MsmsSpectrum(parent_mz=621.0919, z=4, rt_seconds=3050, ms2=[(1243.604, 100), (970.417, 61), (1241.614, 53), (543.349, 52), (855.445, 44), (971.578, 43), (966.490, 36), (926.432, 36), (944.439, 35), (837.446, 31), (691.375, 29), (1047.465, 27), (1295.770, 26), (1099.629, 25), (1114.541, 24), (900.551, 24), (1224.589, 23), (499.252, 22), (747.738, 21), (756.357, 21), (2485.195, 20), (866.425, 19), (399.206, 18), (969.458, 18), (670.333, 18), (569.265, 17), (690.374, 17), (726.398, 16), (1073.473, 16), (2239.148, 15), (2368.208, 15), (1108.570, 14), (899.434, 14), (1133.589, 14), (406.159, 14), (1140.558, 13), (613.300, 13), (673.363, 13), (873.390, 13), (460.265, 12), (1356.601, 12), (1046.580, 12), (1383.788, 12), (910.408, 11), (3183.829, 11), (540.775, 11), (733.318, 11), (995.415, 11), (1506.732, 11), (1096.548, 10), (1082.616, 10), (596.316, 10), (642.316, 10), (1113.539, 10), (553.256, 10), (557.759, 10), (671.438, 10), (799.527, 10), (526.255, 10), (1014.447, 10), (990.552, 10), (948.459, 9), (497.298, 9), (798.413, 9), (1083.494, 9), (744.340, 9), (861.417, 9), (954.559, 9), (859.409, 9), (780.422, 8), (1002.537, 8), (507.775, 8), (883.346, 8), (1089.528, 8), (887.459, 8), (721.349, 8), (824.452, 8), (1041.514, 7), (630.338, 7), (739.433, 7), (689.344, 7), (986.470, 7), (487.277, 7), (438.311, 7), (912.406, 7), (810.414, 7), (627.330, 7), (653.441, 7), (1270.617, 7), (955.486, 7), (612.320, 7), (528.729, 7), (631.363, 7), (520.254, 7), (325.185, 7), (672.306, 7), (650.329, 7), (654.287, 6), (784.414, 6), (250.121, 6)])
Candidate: LEAEEGRNSLSPVQATQKPLVSK
Probability correct: 90%
PTMs: none
Molecular formula: C106H181N31O37
Intensity explained: 17%
Bond coverage: 10 of 22
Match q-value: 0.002
Source protein: Ladinin-1 (LAD1, O00515)
Precursor neutral mass: 2480.338 Da
Assignments: y5 = 543.349, b12(2+) = 642.316, y6-H2O = 653.441, y6 = 671.438, y14-H2O(2+) = 739.433, b8 = 899.434, y8 = 900.551, y9-NH3 = 954.559, y9 = 971.578, b9 = 986.470, y10-NH3 = 1082.616, y10 = 1099.629, y12 = 1295.770, y22 = 2368.208
Probably co-isolated: FEEFQNTLSK, 2+, precursor 621.80. Ions: b3 = 406.159, y6 = 690.374, y7 = 837.446, y8 = 966.490

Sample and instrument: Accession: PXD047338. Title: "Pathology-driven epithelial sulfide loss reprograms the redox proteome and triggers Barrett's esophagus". Organism(s): Homo sapiens. Sample conditions: material: esophageal biopsy. Proteins were proteolysed with trypsin. The spectra were recorded on timsTOF Pro 2.